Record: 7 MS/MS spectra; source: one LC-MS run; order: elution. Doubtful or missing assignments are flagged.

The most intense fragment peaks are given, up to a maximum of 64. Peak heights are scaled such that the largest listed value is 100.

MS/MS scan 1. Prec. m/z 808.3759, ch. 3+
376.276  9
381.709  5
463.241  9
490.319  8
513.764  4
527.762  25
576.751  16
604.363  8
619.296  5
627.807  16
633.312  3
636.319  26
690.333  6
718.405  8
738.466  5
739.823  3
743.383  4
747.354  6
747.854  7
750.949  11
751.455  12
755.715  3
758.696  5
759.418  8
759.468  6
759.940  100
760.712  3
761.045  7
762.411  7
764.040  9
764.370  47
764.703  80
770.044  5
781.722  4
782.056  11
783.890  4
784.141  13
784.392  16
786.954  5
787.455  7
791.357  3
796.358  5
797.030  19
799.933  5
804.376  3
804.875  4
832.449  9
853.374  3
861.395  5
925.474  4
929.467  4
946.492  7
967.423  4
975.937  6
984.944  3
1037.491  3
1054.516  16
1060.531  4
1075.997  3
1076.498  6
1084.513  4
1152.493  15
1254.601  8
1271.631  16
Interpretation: (tmt)-GRSYS(ph)YEPNNNNNNNK(tmt) (moderate); alternatively (tmt)-GRS(ph)YSYEPNNNNNNNK(tmt) (very low)
Localization is not certain.
Assignments (best match):
376.276 y1
381.709 b5-H3PO4 2+
463.241 b6-H3PO4 2+
490.319 y2
527.762 b7-H3PO4 2+
576.751 b7 2+
604.363 y3
627.807 y9-NH3 2+
633.312 b9-H3PO4 2+
636.319 y9 2+
690.333 b10-H3PO4 2+
718.405 y4
747.354 b11-H3PO4 2+
747.854 b11-H3PO4 2+ 13C
762.411 b5-H3PO4
804.376 b12-H3PO4 2+
804.875 b12-H3PO4 2+ 13C
832.449 y5
861.395 b13-H3PO4 2+
925.474 b6-H3PO4
929.467 y6-NH3
946.492 y6
1054.516 b7-H3PO4
1060.531 y7
1152.493 b7
1254.601 y9-NH3
1271.631 y9

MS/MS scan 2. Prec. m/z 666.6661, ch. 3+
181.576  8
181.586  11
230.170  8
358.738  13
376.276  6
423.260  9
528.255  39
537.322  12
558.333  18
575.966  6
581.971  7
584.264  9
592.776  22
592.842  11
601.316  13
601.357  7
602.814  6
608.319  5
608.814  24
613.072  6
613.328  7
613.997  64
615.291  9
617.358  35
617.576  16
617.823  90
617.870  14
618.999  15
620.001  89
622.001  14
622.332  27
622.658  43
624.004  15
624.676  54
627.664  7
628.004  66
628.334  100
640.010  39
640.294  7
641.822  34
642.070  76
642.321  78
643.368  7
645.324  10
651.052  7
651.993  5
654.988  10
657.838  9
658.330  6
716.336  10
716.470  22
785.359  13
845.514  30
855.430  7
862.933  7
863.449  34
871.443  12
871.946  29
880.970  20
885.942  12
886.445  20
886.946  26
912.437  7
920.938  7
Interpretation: (tmt)-K(tmt)EENRS(ph)TYYNR (very high)
Molecular formula: C77[13C]8H135N22[15N]2O29P
Assignments:
230.170 intact tag
358.738 b2 2+
423.260 b3 2+
528.255 y8-H3PO4 2+
558.333 b5 2+
592.776 y9-H3PO4 2+
592.842 b6-H3PO4 2+
615.291 y4
643.368 b7-H3PO4 2+
716.336 y5
716.470 b2
785.359 y6-H3PO4
845.514 b3
863.449 b10-H3PO4 2+
912.437 b10 2+

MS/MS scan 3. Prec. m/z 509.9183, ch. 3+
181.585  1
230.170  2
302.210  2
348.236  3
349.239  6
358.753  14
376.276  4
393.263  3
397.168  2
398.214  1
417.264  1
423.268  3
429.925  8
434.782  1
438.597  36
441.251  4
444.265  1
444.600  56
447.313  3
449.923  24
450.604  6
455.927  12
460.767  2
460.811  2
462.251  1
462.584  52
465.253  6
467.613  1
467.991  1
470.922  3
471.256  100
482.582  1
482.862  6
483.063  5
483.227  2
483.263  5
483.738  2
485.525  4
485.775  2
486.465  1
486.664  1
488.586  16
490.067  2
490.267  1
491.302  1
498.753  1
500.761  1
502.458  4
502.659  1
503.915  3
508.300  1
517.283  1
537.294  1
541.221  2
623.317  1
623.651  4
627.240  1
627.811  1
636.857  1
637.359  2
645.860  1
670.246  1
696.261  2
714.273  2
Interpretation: (tmt)-S(ph)M(ox)TS(ph)LRAK(tmt) (moderate); alternatively (tmt)-S(ph)M(ox)T(ph)SLRAK(tmt) (very low)
Localization is not certain.
Assignments (best match):
230.170 intact tag
302.210 y3 2+
358.753 y4 2+
376.276 y1
393.263 y5-H3PO4 2+
397.168 b1
447.313 y2
488.586 parent-CH4SO 3+
503.915 parent-H2O 3+
541.221 b6 2+
627.240 b3-H2O
714.273 b4-H3PO4

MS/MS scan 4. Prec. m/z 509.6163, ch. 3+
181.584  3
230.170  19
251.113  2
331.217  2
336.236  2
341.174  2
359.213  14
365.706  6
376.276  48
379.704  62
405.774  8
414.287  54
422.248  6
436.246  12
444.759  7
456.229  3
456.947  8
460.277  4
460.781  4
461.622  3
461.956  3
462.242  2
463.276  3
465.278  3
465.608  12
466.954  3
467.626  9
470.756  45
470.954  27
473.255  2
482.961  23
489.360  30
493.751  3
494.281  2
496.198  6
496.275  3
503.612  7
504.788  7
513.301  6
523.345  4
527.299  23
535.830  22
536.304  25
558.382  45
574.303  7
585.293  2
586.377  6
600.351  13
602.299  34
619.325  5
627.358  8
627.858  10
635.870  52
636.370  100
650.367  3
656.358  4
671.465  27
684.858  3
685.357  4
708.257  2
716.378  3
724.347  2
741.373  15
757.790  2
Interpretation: (tmt)-ENERIS(ph)LK(tmt) (very high)
Molecular formula: C57[13C]8H114N15[15N]2O22P
Assignments:
230.170 intact tag
331.217 a1
336.236 y4-H3PO4 2+
359.213 b1
376.276 y1
379.704 b4 2+
414.287 y5-H3PO4 2+
436.246 b5 2+
456.229 b2-NH3
463.276 y5 2+
470.756 b6-H3PO4 2+
473.255 b2
489.360 y2
503.612 parent-H2O 3+
527.299 b7-H3PO4 2+
535.830 y7-H3PO4 2+
558.382 y3-H3PO4
574.303 a3
602.299 b3
656.358 y3
671.465 y4-H3PO4
741.373 b4-NH3

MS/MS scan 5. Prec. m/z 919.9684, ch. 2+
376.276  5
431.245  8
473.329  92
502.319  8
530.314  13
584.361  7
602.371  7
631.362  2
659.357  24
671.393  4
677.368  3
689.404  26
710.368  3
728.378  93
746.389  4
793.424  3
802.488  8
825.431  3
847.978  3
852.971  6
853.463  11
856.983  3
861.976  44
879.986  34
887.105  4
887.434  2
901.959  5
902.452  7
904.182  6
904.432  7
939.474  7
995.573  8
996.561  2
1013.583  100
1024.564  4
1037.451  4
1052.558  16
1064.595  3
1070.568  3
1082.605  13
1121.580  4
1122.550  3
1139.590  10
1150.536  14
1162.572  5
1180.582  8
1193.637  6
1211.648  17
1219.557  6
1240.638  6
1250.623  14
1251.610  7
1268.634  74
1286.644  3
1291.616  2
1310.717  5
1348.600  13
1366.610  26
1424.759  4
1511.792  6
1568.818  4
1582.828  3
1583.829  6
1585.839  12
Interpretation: (tmt)-SNVES(ph)PNISEPK(tmt) (very high)
Molecular formula: C70[13C]8H130N17[15N]2O29P
Assignments:
376.276 y1
431.245 b2
473.329 y2
502.319 a3
530.314 b3
584.361 y3-H2O
602.371 y3
631.362 a4
659.357 b4
671.393 y4-H2O
689.404 y4
728.378 b5-H3PO4
802.488 y5
825.431 b6-H3PO4
939.474 b7-H3PO4
995.573 y7-H2O
996.561 y7-NH3
1013.583 y7
1037.451 b7
1052.558 b8-H3PO4
1082.605 y8-H3PO4
1139.590 b9-H3PO4
1150.536 b8
1162.572 y8-H2O
1180.582 y8
1211.648 y9-H3PO4
1219.557 b9-H2O
1268.634 b10-H3PO4
1291.616 y9-H2O
1310.717 y10-H3PO4
1348.600 b10-H2O
1366.610 b10
1424.759 y11-H3PO4

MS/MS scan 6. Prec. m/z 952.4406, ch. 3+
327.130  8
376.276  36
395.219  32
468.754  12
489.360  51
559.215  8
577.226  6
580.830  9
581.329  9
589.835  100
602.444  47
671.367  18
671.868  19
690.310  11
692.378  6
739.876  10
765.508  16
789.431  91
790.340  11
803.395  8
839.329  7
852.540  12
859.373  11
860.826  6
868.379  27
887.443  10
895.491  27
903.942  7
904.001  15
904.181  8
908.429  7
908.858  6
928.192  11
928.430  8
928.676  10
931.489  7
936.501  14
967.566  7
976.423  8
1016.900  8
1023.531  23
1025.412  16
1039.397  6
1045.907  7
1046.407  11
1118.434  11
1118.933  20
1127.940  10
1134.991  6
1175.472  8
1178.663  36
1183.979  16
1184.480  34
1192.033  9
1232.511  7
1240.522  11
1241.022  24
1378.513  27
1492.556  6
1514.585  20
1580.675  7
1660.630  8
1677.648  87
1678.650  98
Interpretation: (tmt)-LSNDT(ph)DNNSEDYPNDSYILK(tmt) (low); alternatively (tmt)-LS(ph)NDTDNNSEDYPNDSYILK(tmt) (very low); alternatively (tmt)-LSNDTDNNS(ph)EDYPNDSYILK(tmt) (very low)
Localization is not certain.
Assignments (best match):
327.130 PND internal
376.276 y1
489.360 y2
577.226 PNDSY internal
580.830 y8-H2O 2+
581.329 y8-H2O 2+ 13C
589.835 y8 2+
602.444 y3
671.367 y9 2+
671.868 y9 2+ 13C
690.310 PNDSYI internal
765.508 y4
852.540 y5
967.566 y6
1178.663 y8
1514.585 b11
1660.630 b12-NH3
1677.648 b12
1678.650 b12 13C

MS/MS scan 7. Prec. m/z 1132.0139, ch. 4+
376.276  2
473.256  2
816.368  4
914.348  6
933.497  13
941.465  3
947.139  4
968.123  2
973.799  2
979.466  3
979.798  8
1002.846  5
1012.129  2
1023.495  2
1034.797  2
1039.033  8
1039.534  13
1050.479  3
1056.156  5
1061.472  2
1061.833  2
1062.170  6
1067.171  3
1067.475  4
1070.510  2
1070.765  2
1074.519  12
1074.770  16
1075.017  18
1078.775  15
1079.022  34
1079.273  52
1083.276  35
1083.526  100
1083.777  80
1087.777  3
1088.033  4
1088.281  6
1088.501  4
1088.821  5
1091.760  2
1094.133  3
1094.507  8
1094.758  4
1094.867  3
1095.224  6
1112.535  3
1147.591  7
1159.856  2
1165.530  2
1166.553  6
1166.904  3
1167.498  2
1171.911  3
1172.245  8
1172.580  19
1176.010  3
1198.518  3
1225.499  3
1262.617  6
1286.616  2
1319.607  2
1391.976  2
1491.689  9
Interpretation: (tmt)-SS(ph)SNNDYS(ph)FESTIRNEIDK(tmt)LDNDDVDNNNTNK(tmt) (very low); alternatively (tmt)-SS(ph)SNNDYSFES(ph)TIRNEIDK(tmt)LDNDDVDNNNTNK(tmt) (very low); alternatively (tmt)-SSS(ph)NNDYS(ph)FESTIRNEIDK(tmt)LDNDDVDNNNTNK(tmt) (very low); alternatively (tmt)-S(ph)SSNNDYS(ph)FESTIRNEIDK(tmt)LDNDDVDNNNTNK(tmt) (very low)
Localization is not certain.
Assignments (best match):
376.276 y1
473.256 b3-H3PO4
816.368 b6-H3PO4
914.348 b6
933.497 y6
1012.129 b21 3+
1039.033 y14 2+
1039.534 y14 2+ 13C
1088.033 y15-NH3 2+
1147.591 y8
1159.856 b25 3+
1176.010 b18-H3PO4 2+
1262.617 y9
1491.689 y11

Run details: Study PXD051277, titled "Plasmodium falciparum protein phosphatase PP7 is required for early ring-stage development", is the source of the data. Sample species: Plasmodium falciparum 3D7. The sample: strain: 3D7 DiCre PP7-HA:loxP; material: schizonts (saponin-lysed parasite pellet); medium: RPMI 1640 with Albumax II in human erythrocytes; extract: SMOAC phosphopeptide enrichment, basic reversed-phase fractionation; tmt channels: vehicle (DMSO) vs rapamycin-induced PP7 disruption, 5 each; fraction: fraction 4. Digestion was done with trypsin. MS2 spectra: CID, acquired on Orbitrap Eclipse.